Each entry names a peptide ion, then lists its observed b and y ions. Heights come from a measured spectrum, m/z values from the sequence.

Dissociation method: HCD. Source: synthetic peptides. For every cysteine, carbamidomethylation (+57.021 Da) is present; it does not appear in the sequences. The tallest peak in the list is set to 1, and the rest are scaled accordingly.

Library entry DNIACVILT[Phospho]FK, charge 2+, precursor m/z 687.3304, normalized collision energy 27
230.077,1.00(b2) 1031.500,0.95(y8)
343.161,0.51(b3) 960.462,0.42(y7)
800.432,0.26(y6) 701.363,0.20(y5)
414.198,0.17(b4) 1144.584,0.17(y9)
475.195,0.11(y3) 147.113,0.10(y1)
588.279,0.09(y4) 294.181,0.08(y2)
786.381,0.07(b7)

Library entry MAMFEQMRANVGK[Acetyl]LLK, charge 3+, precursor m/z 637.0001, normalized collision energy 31
853.958,1.00(y14²⁺) 788.437,0.95(y13²⁺)
889.476,0.69(y15²⁺) 203.085,0.61(b2)
714.903,0.43(y12²⁺) 650.382,0.21(y11²⁺)
260.197,0.20(y2) 147.113,0.19(y1)
334.125,0.13(b3) 600.408,0.11(y5)
586.353,0.10(y10²⁺) 373.281,0.09(y3)
520.832,0.03(y9²⁺) 884.556,0.03(y8)

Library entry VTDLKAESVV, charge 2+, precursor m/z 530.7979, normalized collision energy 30
844.441,1.00(b8) 118.086,0.91(y1)
201.123,0.62(b2) 860.472,0.52(y8)
943.509,0.41(b9) 961.520,0.32(y9)
316.150,0.26(b3) 217.155,0.17(y2)
628.366,0.16(b6) 632.361,0.16(y6)
757.409,0.14(b7) 429.234,0.13(b4)
422.724,0.11(b8²⁺) 481.264,0.04(y9²⁺)
472.258,0.03(b9²⁺) 304.187,0.02(y3)
379.208,0.02(b7²⁺) 504.266,0.02(y5)

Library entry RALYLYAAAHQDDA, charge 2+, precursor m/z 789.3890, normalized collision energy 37
993.552,1.00(b9) 922.515,0.41(b8)
851.477,0.22(b7) 426.242,0.18(b7²⁺)
585.226,0.14(y5) 617.377,0.14(b5)
780.440,0.14(b6) 687.352,0.12(b12²⁺)
1130.611,0.12(b10) 565.809,0.10(b10²⁺)
744.865,0.10(b13²⁺) 205.082,0.06(y2)
656.263,0.06(y6)

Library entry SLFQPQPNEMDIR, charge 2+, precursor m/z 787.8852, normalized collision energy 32
1099.520,1.00(y9) 874.409,0.42(y7)
288.203,0.33(y2) 201.123,0.22(b2)
348.192,0.12(b3) 550.264,0.06(y9²⁺)
175.119,0.04(y1) 534.270,0.04(y4)
1002.467,0.04(y8) 476.250,0.03(b4)
1227.579,0.03(y10) 403.230,0.02(y3)
437.708,0.02(y7²⁺) 663.313,0.02(y5)
777.356,0.02(y6) 1374.647,0.02(y11)

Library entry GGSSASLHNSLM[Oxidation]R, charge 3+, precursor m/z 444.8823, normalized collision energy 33
387.190,1.00(y6²⁺) 522.766,0.58(y9²⁺)
636.313,0.57(y5) 487.248,0.56(y8²⁺)
566.282,0.40(y10²⁺) 115.050,0.38(b2)
522.270,0.28(y4) 773.372,0.28(y6)
175.119,0.22(y1) 202.082,0.22(b3)
443.732,0.22(y7²⁺) 435.238,0.11(y3)
322.154,0.09(y2) 609.798,0.09(y11²⁺)
638.309,0.04(y12²⁺) 886.456,0.03(y7)
973.488,0.03(y8) 697.326,0.02(b8)

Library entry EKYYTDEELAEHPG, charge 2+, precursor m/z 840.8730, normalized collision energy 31
421.208,1.00(b3) 173.092,0.96(y2)
1260.538,0.73(y11) 1097.475,0.71(y10)
310.151,0.63(y3) 1423.601,0.61(y12)
996.427,0.34(y9) 258.145,0.31(b2)
510.231,0.26(y5) 881.400,0.23(y8)
623.315,0.21(y6) 754.831,0.21(b12²⁺)
584.271,0.20(b4) 1371.595,0.20(b11)
752.357,0.16(y7) 439.194,0.14(y4)
776.352,0.14(y13²⁺) 1508.654,0.14(b12)
1242.552,0.13(b10) 800.346,0.07(b6)
685.319,0.06(b5) 929.389,0.06(b7)

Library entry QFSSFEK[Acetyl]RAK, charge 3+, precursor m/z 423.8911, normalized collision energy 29
497.769,1.00(y8²⁺) 454.253,0.48(y7²⁺)
410.737,0.44(y6²⁺) 673.399,0.31(y5)
544.357,0.29(y4) 272.682,0.17(y4²⁺)
820.468,0.12(y6) 147.113,0.10(y1)
571.304,0.10(y9²⁺) 562.280,0.09(b9²⁺)
374.251,0.08(y3) 337.203,0.07(y5²⁺)
907.500,0.05(y7) 218.150,0.03(y2)
276.134,0.02(b2)

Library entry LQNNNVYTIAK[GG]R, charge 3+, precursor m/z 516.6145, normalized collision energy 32
702.426,1.00(y5) 488.294,0.66(y3)
865.489,0.62(y6) 601.378,0.54(y4)
584.279,0.36(b5) 683.347,0.26(b6)
242.150,0.13(b2) 417.257,0.13(y2)
175.119,0.12(y1) 470.236,0.08(b4)
301.193,0.04(y4²⁺) 356.193,0.03(b3)
964.557,0.03(y7) 351.716,0.02(y5²⁺)
433.248,0.02(y6²⁺) 846.410,0.02(b7)
1078.600,0.02(y8)

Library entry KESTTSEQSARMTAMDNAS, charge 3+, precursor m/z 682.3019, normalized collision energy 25
934.909,1.00(b17²⁺) 877.888,0.73(b16²⁺)
820.374,0.57(b15²⁺) 754.854,0.54(b14²⁺)
719.336,0.24(b13²⁺) 970.428,0.13(b18²⁺)
177.087,0.11(y2) 668.812,0.09(b12²⁺)
106.050,0.08(y1) 603.291,0.06(b11²⁺)
763.347,0.05(b7) 547.272,0.04(b5)
291.130,0.03(y3) 406.157,0.03(y4)
446.206,0.03(b8²⁺) 489.722,0.03(b9²⁺)
634.304,0.03(b6) 891.405,0.03(b8)
537.197,0.01(y5)

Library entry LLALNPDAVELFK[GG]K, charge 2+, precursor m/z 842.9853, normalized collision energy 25
1160.631,1.00(y9) 298.213,0.43(b3)
1274.674,0.39(y10) 525.340,0.25(b5)
227.175,0.20(b2) 729.901,0.12(y12²⁺)
411.297,0.11(b4) 580.819,0.11(y9²⁺)
637.841,0.10(y10²⁺) 778.446,0.10(y5)
1387.758,0.08(y11) 389.251,0.07(y2)
536.319,0.07(y3) 649.403,0.06(y4)
694.383,0.06(y11²⁺) 877.514,0.06(y6)
948.551,0.06(y7) 1458.795,0.06(y12)
1063.578,0.05(y8) 147.113,0.03(y1)
786.443,0.02(y13²⁺) 907.525,0.02(b9)
1036.567,0.02(b10) 1149.651,0.01(b11)

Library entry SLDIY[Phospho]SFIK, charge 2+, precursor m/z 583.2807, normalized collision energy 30
965.438,1.00(y7) 201.123,0.44(b2)
737.327,0.38(y5) 850.411,0.25(y6)
316.150,0.23(b3) 494.297,0.09(y4)
147.113,0.06(y1) 260.197,0.04(y2)
407.265,0.04(y3) 425.709,0.02(y6²⁺)
483.223,0.02(y7²⁺) 539.765,0.02(y8²⁺)